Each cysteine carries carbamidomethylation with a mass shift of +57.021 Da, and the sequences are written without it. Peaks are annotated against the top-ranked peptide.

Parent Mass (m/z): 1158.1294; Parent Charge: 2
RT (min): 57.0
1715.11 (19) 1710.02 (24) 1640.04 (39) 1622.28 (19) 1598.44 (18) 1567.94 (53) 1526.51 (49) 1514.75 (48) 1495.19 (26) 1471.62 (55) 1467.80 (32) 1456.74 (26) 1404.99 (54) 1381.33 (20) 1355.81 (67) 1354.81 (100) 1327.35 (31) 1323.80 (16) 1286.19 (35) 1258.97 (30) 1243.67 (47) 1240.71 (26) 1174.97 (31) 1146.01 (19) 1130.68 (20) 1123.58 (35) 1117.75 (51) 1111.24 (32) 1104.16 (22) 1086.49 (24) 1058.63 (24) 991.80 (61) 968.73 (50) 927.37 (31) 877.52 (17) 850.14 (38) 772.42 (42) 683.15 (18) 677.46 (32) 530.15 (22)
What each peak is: y13 at 1354.81, b6 at 677.46, b10 at 1058.63, b12 +SI at 1258.97, b7-H2O at 772.42, b14-H2O at 1467.80, b12-H2O or y12-NH3 at 1240.71, y13 isotope at 1355.81
Rank 1: AIYIESLGNPSINIVDVEAVAK
Confidence: low, 60%
Precursor neutral mass: 2314.244 Da

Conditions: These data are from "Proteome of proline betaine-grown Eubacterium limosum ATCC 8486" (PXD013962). The analysed material came from Eubacterium limosum. Conditions of this sample: strain: ATCC 8486; material: cells; medium: defined medium with 50 mM proline betaine; treatment: growth substrate proline betaine. The protease used was trypsin. What were the spectra measured on? Orbitrap Fusion. MS2 resolution: low (0.5 m/z tolerance).